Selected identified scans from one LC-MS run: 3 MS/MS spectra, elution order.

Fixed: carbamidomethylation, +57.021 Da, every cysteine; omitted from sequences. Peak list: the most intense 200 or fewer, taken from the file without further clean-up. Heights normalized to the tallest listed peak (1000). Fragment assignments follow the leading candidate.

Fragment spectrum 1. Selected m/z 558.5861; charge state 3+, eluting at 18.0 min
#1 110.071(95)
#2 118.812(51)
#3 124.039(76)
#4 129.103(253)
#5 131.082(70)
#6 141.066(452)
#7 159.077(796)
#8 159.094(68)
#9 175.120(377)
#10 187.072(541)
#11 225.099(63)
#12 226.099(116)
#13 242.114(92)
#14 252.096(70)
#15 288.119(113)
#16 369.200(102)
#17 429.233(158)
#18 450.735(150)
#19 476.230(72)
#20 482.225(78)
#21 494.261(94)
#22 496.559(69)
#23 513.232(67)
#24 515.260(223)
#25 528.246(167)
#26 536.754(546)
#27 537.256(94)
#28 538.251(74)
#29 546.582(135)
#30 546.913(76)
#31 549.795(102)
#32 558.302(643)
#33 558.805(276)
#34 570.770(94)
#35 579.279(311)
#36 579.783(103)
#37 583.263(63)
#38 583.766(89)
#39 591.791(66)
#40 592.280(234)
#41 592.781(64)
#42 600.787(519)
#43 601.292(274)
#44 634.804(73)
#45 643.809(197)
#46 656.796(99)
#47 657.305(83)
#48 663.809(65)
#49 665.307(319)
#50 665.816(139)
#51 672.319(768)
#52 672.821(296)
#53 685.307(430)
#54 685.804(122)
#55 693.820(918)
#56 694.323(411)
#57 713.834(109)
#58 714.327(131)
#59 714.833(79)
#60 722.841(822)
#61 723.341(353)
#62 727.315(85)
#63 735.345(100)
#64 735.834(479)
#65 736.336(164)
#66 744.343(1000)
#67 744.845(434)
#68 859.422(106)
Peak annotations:
110.07 → imm. H
159.08 → a2
175.12 → y1
187.07 → b2
288.12 → b3
369.20 → y3
450.74 → y7++
528.25 → y9-NH3++
536.75 → y9++
537.26 → precursor-CH4SO+++
592.28 → y10-NH3++
592.78 → y10-NH3++ isotope
600.79 → y10++
601.29 → y10++ isotope
656.80 → y11-NH3++
665.31 → y11++
685.31 → y12-NH3++
685.80 → y12-NH3++ isotope
693.82 → y12++
694.32 → y12++ isotope
735.35 → y13-H2O++
735.83 → y13-NH3++
736.34 → y13-NH3++ isotope
744.34 → y13++
744.85 → y13++ isotope
Call: GETGEQGDRGM(ox)K(carb)GHR
Est. probability: 85%
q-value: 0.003

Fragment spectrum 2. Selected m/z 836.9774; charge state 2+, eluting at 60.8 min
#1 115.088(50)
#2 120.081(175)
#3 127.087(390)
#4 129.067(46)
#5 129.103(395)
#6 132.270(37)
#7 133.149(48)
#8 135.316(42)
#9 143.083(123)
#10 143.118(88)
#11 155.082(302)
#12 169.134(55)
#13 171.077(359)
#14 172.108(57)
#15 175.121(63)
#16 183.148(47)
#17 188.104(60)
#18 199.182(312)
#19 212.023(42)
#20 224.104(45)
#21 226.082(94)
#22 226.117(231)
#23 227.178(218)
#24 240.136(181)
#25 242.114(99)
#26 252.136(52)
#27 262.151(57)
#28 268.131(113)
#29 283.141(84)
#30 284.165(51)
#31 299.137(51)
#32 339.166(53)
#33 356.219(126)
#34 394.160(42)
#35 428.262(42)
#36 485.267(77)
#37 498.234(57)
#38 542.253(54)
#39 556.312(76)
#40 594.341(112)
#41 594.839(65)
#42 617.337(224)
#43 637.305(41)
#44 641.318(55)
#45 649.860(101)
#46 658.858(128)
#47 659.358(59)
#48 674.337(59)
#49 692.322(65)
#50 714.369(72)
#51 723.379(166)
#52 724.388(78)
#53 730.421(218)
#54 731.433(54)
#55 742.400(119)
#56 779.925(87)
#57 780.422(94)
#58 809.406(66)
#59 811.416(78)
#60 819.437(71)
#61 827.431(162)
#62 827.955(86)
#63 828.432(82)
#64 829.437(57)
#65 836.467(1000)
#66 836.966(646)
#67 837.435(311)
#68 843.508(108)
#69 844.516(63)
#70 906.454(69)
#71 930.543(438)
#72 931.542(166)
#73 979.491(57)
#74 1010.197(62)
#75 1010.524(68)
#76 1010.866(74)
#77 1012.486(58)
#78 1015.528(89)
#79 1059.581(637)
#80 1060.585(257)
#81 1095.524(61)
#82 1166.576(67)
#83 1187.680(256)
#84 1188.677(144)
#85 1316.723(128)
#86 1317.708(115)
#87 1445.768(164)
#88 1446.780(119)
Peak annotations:
175.12 → y1
199.18 → a2
227.18 → b2
262.15 → y2
356.22 → b3
485.27 → b4
594.34 → y10++
594.84 → y10++ isotope
617.34 → y5
649.86 → y11-H2O++
658.86 → y11++
659.36 → y11++ isotope
714.37 → y12-H2O++
723.38 → y12++
730.42 → y6
742.40 → b6
779.93 → y13++
780.42 → y13++ isotope
811.42 → b7-H2O
827.96 → precursor-NH3++
836.47 → precursor++
836.97 → precursor++ isotope
843.51 → y7
844.52 → y7 isotope
930.54 → y8
931.54 → y8 isotope
1059.58 → y9
1060.59 → y9 isotope
1187.68 → y10
1188.68 → y10 isotope
1316.72 → y11
1445.77 → y12
1446.78 → y12 isotope
Call: LLEEKESLINQLSR isolated at M+1
Est. probability: 99%
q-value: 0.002

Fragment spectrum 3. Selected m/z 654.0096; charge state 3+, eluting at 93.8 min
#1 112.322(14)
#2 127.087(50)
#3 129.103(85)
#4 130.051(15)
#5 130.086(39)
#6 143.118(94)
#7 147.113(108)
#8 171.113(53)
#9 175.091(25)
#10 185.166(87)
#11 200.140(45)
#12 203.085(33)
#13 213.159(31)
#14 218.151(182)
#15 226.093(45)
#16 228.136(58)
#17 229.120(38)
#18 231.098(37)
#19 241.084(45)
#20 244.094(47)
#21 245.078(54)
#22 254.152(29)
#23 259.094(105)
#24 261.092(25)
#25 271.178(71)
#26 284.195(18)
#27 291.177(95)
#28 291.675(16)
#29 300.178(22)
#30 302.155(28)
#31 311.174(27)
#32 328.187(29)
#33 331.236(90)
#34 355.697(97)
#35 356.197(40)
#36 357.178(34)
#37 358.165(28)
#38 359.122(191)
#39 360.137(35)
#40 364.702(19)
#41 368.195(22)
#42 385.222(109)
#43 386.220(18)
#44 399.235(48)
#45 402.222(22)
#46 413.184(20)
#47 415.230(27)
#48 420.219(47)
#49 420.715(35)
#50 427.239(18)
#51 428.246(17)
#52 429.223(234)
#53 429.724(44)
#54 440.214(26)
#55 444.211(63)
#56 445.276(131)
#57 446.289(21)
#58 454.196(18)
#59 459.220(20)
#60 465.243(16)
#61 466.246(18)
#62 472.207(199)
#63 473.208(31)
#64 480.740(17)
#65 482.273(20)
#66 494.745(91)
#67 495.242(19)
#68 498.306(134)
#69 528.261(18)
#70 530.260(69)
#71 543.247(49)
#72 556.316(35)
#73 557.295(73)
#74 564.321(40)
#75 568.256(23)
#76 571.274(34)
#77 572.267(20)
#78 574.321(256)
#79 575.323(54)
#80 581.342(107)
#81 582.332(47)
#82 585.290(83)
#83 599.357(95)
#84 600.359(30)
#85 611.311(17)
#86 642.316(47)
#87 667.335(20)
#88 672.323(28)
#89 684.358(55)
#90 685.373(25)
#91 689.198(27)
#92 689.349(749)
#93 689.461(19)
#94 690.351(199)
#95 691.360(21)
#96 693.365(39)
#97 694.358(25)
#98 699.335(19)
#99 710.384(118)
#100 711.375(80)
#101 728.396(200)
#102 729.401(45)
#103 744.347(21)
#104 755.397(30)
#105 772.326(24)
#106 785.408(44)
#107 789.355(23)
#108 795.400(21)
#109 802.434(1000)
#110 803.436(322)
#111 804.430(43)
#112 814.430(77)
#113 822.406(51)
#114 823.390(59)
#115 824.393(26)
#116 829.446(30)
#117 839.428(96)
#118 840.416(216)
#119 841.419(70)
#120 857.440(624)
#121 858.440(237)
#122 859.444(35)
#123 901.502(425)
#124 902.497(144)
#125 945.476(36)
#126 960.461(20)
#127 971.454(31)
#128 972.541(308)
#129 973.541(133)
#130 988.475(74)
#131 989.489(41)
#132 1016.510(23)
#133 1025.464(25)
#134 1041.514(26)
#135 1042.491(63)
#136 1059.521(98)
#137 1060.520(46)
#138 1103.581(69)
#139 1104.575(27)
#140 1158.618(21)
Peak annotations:
127.09 → b2-H2O++
129.10 → y1-H2O
130.09 → y1-NH3
143.12 → int. AV-CO
147.11 → y1
171.11 → int. AV
175.09 → int. MA-CO
185.17 → int. VL-CO
200.14 → y2-H2O
203.09 → int. MA
213.16 → int. VL
218.15 → y2
228.14 → int. NL
229.12 → int. LD
231.10 → int. TE
241.08 → int. EE-H2O
244.09 → int. EN
245.08 → int. DE
254.15 → b2-NH3
259.09 → int. EE
261.09 → int. EM
271.18 → b2
284.20 → int. AVL
291.18 → b5-H2O++
291.68 → b5-H2O++ isotope
300.18 → b5++
302.16 → int. MAV
328.19 → int. VLD
331.24 → y3
355.70 → b6-H2O++
356.20 → b6-H2O++ isotope
357.18 → int. ENI
358.17 → int. LDE
359.12 → int. DEN
364.70 → b6++
368.20 → b3-NH3
385.22 → b3
420.22 → b7-H2O++
420.72 → b7-NH3++
429.22 → b7++
429.72 → b7++ isotope
445.28 → y4
472.21 → int. LDEN
473.21 → int. LDEN isotope
494.75 → b8++
495.24 → b8++ isotope
498.31 → b4
530.26 → b9++
556.32 → y5-H2O
557.30 → y5-NH3
574.32 → y5
575.32 → y5 isotope
581.34 → b5-H2O
582.33 → b5-NH3
599.36 → b5
600.36 → b5 isotope
672.32 → y6-NH3
689.35 → y6
690.35 → y6 isotope
691.36 → y6 2nd isotope
710.38 → b6-H2O
711.38 → b6-NH3
728.40 → b6
729.40 → b6 isotope
785.41 → y7-NH3
802.43 → y7
803.44 → y7 isotope
829.45 → a7
839.43 → b7-H2O
840.42 → b7-NH3
841.42 → b7-NH3 isotope
857.44 → b7
858.44 → b7 isotope
859.44 → b7 2nd isotope
901.50 → y8
902.50 → y8 isotope
971.45 → b8-NH3
972.54 → y9
973.54 → y9 isotope
988.48 → b8
1041.51 → b9-H2O
1042.49 → b9-NH3
1059.52 → b9
1060.52 → b9 isotope
1103.58 → y10
1104.58 → y10 isotope
Call: (carb)-VKNLTEEMAVLDENIAK
Est. probability: 85%
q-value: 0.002

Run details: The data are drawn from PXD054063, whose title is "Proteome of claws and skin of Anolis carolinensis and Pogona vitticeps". Species in the dataset: Anolis carolinensis and Pogona vitticeps. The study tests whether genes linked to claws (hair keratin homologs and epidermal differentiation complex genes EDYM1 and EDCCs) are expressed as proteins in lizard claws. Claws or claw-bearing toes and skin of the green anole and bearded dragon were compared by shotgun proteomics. Sample details: material: back skin. Enzymatic digestion was performed using trypsin. Acquired on Orbitrap Exploris 480 with HCD.